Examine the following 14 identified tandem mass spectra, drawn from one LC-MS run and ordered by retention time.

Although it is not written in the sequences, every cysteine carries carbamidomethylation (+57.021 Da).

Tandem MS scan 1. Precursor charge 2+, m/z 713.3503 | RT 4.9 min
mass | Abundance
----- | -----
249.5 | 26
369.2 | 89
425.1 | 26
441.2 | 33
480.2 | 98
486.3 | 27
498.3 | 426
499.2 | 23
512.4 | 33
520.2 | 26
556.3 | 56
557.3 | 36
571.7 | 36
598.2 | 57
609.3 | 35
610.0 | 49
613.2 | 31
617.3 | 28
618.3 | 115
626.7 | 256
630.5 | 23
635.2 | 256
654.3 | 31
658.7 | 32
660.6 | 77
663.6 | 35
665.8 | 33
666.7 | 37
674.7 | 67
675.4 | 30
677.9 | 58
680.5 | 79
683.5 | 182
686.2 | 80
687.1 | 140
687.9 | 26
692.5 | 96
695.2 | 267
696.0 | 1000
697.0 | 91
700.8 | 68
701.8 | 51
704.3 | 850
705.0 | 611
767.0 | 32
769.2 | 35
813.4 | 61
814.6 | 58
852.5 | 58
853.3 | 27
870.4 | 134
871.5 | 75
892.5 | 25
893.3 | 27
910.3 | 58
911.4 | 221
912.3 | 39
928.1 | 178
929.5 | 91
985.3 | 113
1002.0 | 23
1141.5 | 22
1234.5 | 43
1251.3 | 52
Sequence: RQRDEKDEHGR
Assignment confidence: almost certain, 99%
What each peak is: y3 at 369.2, b3 at 441.2, y4-H2O at 480.2, y4 at 498.3, y4 isotope at 499.2, b4 at 556.3, y5 at 613.2, y10²⁺ at 635.2, p-H2O²⁺ at 704.3, b6 at 813.4, y7 at 870.4, y7 isotope at 871.5, b7-NH3 at 911.4, b7-NH3 isotope at 912.3, y8 at 985.3, y9 at 1141.5, b10-NH3 at 1234.5

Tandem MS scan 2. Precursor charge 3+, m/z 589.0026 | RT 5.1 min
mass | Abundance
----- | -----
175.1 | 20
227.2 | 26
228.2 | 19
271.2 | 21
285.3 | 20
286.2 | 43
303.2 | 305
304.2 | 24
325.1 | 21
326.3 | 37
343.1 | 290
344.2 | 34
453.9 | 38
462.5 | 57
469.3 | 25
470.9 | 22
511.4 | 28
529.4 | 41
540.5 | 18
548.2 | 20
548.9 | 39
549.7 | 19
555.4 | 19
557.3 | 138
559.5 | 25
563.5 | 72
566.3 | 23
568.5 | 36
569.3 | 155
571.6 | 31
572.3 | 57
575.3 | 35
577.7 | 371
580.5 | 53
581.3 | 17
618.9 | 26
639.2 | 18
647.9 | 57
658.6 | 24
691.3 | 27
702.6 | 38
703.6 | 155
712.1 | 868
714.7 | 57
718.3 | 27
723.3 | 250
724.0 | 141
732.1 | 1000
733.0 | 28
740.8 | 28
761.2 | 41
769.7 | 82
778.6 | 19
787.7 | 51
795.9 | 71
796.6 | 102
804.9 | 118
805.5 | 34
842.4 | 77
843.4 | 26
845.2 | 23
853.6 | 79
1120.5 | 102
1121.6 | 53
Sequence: RADKKPARGQKPEQR
Assignment confidence: almost certain, 99%
What each peak is: y1 at 175.1, y2-NH3 at 286.2, y2 at 303.2, b3-H2O at 325.1, b3 at 343.1, b8²⁺ at 462.5, y4 at 529.4, b11²⁺ at 618.9, y11²⁺ at 647.9, y12²⁺ at 712.1, b13-H2O²⁺ or b13-NH3²⁺ at 723.3, b13²⁺ at 732.1, y13²⁺ at 769.7, y14²⁺ at 804.9, y7 at 842.4, y7 isotope at 843.4

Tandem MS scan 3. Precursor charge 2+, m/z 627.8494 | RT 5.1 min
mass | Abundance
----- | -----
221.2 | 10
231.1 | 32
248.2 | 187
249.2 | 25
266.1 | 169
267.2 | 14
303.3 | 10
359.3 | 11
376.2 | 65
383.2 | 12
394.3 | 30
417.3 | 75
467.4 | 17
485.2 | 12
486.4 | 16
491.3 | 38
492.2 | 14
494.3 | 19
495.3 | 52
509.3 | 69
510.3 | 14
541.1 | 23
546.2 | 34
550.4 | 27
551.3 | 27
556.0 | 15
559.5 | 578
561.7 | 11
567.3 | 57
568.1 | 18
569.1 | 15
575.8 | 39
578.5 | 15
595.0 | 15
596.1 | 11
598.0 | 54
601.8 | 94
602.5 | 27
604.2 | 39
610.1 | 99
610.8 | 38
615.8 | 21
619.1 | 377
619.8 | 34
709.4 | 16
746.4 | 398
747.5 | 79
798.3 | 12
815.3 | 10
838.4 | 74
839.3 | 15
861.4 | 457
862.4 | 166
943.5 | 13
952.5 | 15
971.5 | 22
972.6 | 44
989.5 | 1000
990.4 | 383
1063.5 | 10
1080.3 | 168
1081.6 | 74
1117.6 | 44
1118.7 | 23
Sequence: HKKDISENKR
Assignment confidence: almost certain, 99%
What each peak is: b2-H2O at 248.2, b2 at 266.1, b3-H2O at 376.2, b3 at 394.3, y3 at 417.3, b4-H2O at 491.3, y8²⁺ at 495.3, b4 at 509.3, b4 isotope at 510.3, y4 at 546.2, y9²⁺ at 559.5, b5-H2O at 604.2, p-H2O²⁺ at 619.1, b6 at 709.4, y6 at 746.4, y6 isotope at 747.5, b7 at 838.4, b7 isotope at 839.3, y7 at 861.4, y7 isotope at 862.4, y8-H2O at 971.5, y8 at 989.5, y8 isotope at 990.4, b9 at 1080.3, y9 at 1117.6, y9 isotope at 1118.7

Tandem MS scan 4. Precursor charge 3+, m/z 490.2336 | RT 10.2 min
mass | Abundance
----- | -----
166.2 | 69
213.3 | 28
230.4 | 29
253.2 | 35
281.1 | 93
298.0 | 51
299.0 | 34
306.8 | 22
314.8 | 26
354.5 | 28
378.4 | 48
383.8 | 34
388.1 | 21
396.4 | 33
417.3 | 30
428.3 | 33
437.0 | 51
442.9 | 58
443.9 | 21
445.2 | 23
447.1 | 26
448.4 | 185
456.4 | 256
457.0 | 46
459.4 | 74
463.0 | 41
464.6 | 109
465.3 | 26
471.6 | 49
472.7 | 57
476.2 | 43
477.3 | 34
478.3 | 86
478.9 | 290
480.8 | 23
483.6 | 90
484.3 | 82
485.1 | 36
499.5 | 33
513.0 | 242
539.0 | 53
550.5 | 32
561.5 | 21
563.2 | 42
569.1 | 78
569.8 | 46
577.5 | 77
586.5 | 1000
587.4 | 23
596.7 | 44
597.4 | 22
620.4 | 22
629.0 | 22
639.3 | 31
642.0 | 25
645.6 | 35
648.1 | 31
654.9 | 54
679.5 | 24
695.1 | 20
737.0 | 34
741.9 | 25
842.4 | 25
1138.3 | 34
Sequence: CHFIHNAEERR
Assignment confidence: almost certain, 99%
What each peak is: b2-NH3 at 281.1, b2 at 298.0, a3 at 417.3, b3 at 445.2, y7²⁺ at 456.4, p-H2O³⁺ at 484.3, y8²⁺ at 513.0, b9²⁺ at 569.8, y9²⁺ at 586.5, y10²⁺ at 654.9

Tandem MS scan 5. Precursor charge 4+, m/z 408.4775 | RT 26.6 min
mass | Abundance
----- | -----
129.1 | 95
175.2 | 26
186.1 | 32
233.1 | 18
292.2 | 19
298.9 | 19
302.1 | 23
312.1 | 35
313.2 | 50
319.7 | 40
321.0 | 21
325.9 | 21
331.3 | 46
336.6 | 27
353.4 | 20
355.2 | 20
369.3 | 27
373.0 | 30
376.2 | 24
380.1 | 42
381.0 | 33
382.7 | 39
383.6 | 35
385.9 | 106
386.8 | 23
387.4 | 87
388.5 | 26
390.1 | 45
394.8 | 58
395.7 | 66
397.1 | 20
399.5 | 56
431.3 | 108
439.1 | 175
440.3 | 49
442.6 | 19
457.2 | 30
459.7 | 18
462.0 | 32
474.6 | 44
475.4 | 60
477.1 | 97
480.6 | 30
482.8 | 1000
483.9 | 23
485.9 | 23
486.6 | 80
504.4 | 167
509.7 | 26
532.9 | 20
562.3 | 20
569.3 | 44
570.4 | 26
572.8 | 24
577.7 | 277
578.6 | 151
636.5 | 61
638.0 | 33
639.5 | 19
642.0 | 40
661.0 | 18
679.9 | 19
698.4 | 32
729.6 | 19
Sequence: GKYKFLQKYYHR
Assignment confidence: almost certain, 99%
What each peak is: b2 at 186.1, y2 at 312.1, y8³⁺ at 385.9, b4 or y10-NH3³⁺ at 477.1, y10³⁺ at 482.8, y7²⁺ at 504.4, y8²⁺ at 577.7, y9²⁺ at 642.0

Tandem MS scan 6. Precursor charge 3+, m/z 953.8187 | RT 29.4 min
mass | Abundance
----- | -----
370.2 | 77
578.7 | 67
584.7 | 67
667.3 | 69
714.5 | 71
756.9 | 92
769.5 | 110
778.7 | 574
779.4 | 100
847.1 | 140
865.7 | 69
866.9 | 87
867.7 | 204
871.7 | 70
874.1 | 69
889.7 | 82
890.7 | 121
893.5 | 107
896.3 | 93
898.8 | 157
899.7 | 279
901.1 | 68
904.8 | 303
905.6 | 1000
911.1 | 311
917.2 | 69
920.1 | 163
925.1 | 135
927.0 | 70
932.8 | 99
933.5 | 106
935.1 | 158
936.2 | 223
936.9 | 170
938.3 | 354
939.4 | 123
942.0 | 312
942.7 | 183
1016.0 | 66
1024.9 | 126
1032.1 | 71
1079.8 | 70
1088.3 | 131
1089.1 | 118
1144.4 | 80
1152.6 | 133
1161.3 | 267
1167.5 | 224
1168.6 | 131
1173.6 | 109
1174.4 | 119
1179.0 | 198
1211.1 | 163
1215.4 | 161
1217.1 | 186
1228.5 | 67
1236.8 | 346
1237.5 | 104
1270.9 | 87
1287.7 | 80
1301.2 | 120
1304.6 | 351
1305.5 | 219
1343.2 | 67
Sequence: TNSHVKEELEHPGVEHFKEEDKLK
Assignment confidence: almost certain, 99%
What each peak is: y3-H2O at 370.2, b6 at 667.3, y13²⁺ at 778.7, b14²⁺ or b7-NH3 at 779.4, y14²⁺ at 847.1, y7 at 889.7, y15²⁺ at 911.1, y19²⁺ at 1161.3, b10 at 1167.5, b10 isotope at 1168.6, y9 at 1173.6, b20²⁺ at 1179.0, y20²⁺ at 1211.1, b21²⁺ at 1236.8, b11 at 1304.6, b11 isotope at 1305.5

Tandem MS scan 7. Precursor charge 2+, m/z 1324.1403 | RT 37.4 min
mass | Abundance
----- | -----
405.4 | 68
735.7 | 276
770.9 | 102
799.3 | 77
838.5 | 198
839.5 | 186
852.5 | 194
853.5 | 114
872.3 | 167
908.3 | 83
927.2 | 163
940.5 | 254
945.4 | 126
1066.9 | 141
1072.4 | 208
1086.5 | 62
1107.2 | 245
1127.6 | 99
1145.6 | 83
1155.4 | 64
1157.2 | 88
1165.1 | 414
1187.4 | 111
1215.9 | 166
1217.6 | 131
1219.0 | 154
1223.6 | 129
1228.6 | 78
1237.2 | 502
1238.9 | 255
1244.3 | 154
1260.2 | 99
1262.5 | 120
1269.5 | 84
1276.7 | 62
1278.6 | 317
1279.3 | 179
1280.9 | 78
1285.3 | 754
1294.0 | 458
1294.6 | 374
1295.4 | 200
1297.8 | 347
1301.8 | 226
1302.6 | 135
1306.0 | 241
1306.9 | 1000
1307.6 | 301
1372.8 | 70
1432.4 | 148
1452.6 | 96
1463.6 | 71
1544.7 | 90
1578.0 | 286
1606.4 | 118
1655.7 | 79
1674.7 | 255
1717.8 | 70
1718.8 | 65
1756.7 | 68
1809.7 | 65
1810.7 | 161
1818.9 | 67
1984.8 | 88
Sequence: YRDAGLHCLELGHTGEAGPHAMVR
Assignment confidence: highly likely, 90%
What each peak is: y3 at 405.4, y8 at 838.5, a8 at 945.4, b9 at 1086.5, y21²⁺ at 1107.2, b23²⁺ at 1237.2, y12 at 1262.5, y13-H2O at 1301.8, y15-NH3 at 1544.7, y16 at 1674.7, b16 at 1809.7

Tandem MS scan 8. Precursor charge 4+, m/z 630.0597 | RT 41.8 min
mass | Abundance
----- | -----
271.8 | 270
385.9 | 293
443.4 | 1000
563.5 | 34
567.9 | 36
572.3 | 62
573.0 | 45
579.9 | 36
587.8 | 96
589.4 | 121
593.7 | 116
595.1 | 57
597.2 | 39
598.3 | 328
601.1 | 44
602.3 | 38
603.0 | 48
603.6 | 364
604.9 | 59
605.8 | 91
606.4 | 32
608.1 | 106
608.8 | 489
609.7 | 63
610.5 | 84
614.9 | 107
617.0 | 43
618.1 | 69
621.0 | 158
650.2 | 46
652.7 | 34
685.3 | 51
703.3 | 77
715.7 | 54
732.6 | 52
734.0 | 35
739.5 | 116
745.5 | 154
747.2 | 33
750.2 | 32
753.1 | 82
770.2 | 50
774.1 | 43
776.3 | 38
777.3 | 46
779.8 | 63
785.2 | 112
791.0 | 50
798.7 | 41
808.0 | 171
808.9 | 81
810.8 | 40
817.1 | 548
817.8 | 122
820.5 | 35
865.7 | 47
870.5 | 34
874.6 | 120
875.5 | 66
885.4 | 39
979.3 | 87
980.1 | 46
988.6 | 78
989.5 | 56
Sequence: RRNDLDDPERGMIFVCSATHK
Assignment confidence: highly likely, 90%
What each peak is: b4²⁺ at 271.8, b6²⁺ at 385.9, b7²⁺ at 443.4, b15³⁺ at 605.8, y6-H2O at 685.3, y6 at 703.3, b19³⁺ at 745.5, b13²⁺ at 785.2, y14-H2O²⁺ at 808.0, y14²⁺ at 817.1, y15²⁺ at 874.6, b7 at 885.4

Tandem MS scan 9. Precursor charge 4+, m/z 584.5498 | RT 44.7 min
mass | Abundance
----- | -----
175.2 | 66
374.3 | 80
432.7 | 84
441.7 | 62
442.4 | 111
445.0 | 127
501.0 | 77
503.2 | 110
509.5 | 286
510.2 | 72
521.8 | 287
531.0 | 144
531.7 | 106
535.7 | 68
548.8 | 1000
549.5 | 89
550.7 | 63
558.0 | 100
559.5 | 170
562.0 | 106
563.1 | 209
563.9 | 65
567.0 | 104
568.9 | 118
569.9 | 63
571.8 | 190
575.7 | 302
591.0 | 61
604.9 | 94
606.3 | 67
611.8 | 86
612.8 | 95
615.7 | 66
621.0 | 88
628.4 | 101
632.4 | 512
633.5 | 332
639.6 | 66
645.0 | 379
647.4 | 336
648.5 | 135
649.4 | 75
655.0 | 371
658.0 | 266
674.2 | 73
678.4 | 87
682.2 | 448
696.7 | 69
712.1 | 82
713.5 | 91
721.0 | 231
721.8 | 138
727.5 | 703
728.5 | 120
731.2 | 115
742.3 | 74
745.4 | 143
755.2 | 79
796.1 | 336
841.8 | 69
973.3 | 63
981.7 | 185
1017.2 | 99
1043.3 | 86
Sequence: RRQNVAYEYLCHLEEAKR
Assignment confidence: almost certain, 99%
What each peak is: y1 at 175.2, y3 at 374.3, y7²⁺ at 441.7, b7²⁺ at 445.0, y4 at 503.2, b8²⁺ at 509.5, y8²⁺ at 521.8, b12³⁺ at 531.0, b13³⁺ at 568.9, b9²⁺ at 591.0, b14³⁺ at 611.8, y5 at 632.4, b10²⁺ at 647.4, b15³⁺ at 655.0, b11²⁺ at 727.5, y6 at 745.4, b12²⁺ at 796.1, b15²⁺ at 981.7, b16²⁺ at 1017.2

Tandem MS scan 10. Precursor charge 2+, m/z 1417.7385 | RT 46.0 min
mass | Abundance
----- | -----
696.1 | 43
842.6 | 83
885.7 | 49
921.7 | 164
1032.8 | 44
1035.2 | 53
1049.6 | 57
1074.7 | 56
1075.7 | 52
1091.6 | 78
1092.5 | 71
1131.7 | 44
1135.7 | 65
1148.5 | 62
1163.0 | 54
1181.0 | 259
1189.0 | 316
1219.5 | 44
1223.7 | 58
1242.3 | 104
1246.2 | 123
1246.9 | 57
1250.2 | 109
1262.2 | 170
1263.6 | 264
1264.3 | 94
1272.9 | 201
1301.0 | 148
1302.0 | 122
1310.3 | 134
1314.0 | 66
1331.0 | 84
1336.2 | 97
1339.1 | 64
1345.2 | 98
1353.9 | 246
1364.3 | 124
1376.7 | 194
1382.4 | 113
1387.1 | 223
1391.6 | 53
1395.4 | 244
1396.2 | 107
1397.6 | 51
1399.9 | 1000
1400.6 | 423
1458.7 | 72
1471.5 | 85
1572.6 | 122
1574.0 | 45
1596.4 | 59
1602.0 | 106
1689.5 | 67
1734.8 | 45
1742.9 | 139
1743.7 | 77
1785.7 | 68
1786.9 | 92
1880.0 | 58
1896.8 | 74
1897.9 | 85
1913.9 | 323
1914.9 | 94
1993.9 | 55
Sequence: TIKDVFHNHGIHATTIQPEFASVGSK
Assignment confidence: almost certain, 99%
What each peak is: y9 at 921.7, y10 at 1049.6, b10-H2O at 1131.7, y22²⁺ at 1189.0, y12 at 1263.6, b23²⁺ at 1272.9, b12 at 1399.9, y15 at 1572.6, y17 at 1742.9, b16 at 1785.7, b16 isotope at 1786.9, y18 at 1880.0, b17-NH3 at 1896.8, b17-NH3 isotope at 1897.9, b17 at 1913.9, b17 isotope at 1914.9

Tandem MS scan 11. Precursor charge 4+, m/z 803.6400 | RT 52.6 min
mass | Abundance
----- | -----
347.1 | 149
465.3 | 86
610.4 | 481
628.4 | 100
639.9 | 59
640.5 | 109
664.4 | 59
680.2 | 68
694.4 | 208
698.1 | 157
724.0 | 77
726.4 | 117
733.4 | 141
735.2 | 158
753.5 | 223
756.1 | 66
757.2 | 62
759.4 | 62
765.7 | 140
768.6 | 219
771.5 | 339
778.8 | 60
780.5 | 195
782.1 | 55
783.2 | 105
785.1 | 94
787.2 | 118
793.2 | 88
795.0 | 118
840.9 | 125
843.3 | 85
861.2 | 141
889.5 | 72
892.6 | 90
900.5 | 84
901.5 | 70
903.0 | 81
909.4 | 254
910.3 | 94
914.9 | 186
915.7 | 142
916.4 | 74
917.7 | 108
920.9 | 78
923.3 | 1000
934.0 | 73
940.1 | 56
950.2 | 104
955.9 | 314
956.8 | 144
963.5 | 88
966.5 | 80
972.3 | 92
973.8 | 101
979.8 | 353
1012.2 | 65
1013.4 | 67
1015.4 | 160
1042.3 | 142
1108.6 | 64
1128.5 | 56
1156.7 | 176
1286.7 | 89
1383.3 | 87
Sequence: CDAVSVLEKEHDYRDEHLDFIQSHLR
Assignment confidence: almost certain, 99%
What each peak is: b3 at 347.1, y14³⁺ at 610.4, y5 at 640.5, y11²⁺ at 698.1, y6 at 753.5, b19³⁺ at 771.5, y7 at 900.5, b15²⁺ at 909.4, y14²⁺ at 914.9, y23³⁺ at 955.9, y15-H2O²⁺ at 963.5, y15²⁺ at 972.3, y24³⁺ at 979.8, b25³⁺ at 1013.4, y8 at 1015.4, b17²⁺ at 1042.3, y9 at 1128.5, b19²⁺ at 1156.7, b21²⁺ at 1286.7

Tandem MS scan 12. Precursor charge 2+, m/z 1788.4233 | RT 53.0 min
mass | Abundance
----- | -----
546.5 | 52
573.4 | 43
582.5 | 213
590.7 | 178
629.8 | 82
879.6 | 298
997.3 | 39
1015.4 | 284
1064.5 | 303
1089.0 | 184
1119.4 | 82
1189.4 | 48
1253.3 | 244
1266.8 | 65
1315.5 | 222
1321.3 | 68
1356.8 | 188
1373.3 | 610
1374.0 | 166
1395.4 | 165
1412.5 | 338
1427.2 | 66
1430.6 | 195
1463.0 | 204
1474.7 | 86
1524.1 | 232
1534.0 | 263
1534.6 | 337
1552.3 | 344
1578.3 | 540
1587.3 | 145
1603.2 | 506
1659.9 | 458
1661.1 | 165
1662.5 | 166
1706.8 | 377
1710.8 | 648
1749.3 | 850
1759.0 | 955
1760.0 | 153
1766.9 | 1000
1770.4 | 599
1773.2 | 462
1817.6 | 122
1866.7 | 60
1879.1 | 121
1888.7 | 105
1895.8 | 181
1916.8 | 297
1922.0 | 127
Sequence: HTFSGVASVESSSGEAFHVGKTPIVGQPSIPGGPVR
Assignment confidence: highly likely, 90%
What each peak is: y6 at 582.5, y9 at 879.6, b10-H2O at 997.3, b10 at 1015.4, y11 at 1064.5, b12 at 1189.4, b14-H2O at 1315.5, y14-NH3 at 1356.8, y14 at 1374.0, y28²⁺ at 1395.4, y15 at 1474.7, y31²⁺ at 1524.1, b16 at 1534.0, y32²⁺ at 1552.3, y16 at 1603.2, y17 at 1659.9, y17 isotope at 1661.1, y18 at 1759.0, y18 isotope at 1760.0, b18 at 1817.6, y19-NH3 at 1879.1, y19 at 1895.8, b19 at 1916.8

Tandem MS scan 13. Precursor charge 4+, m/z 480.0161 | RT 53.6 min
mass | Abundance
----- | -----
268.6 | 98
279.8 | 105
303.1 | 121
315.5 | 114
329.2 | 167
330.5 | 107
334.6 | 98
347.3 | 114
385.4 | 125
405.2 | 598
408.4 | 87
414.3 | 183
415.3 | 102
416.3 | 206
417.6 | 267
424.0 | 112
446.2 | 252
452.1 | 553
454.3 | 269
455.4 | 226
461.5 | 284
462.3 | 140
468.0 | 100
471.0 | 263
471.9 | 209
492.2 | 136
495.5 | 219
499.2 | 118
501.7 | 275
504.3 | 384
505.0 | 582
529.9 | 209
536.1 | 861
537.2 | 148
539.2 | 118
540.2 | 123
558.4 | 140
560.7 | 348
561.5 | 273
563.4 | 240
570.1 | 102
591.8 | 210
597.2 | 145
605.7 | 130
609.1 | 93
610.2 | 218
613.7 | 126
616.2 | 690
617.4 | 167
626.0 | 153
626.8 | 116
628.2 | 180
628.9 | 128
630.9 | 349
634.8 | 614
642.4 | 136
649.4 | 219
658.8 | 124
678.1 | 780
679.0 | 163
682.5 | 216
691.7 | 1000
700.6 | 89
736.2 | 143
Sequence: RKGTDVPKWISIMTER
Assignment confidence: highly likely, 90%
What each peak is: y3 at 405.2, b13³⁺ at 505.0, y4 at 536.1, y4 isotope at 537.2, b5 at 558.4, y10²⁺ at 630.9, b11²⁺ at 634.8, y5 at 649.4, b12²⁺ at 691.7, y6 at 736.2

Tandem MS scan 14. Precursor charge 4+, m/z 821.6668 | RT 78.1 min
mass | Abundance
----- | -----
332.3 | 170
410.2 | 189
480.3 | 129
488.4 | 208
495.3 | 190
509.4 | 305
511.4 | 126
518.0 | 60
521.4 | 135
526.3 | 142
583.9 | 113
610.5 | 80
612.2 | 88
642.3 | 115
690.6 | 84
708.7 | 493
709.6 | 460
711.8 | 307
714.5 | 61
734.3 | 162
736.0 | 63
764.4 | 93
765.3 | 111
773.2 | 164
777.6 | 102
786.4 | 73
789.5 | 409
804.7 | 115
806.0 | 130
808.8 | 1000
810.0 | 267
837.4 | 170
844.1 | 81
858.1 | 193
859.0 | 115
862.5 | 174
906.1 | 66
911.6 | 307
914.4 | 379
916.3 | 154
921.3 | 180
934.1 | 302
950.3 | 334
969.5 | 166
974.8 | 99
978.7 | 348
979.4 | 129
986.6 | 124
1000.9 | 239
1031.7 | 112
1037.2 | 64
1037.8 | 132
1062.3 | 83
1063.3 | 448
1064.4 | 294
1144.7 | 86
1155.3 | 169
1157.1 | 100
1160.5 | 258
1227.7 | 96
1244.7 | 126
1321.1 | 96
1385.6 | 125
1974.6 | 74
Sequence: KDLSQAPFSWPAGALVAQACHAATAALHTHR
Assignment confidence: almost certain, 99%
What each peak is: y5²⁺ at 332.3, y21³⁺ or y13²⁺ at 708.7, y6 at 734.3, y14²⁺ at 773.2, y15²⁺ at 808.8, y16²⁺ at 858.1, y17²⁺ at 914.4, b18²⁺ at 934.1, y18²⁺ at 950.3, y19²⁺ at 978.7, b30³⁺ at 1037.2, b10 at 1160.5, y25²⁺ at 1321.1, b13 at 1385.6

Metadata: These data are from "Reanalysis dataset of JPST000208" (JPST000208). Sample: Homo sapiens. SILAC-labelled cell lysates (SW480 light, SW620 heavy) mixed, digested, separated by strong cation exchange fractionation followed by reversed-phase nanoLC-MS/MS with CID on an LTQ Orbitrap Velos. Sample conditions: material: cultured cells; health: colorectal cancer; mixed cell lines: SW480 (non-metastatic) and SW620 (metastatic). Cleaved with trypsin. The instrument was LTQ Orbitrap Velos. Expect fragment mass errors of up to 0.5 m/z.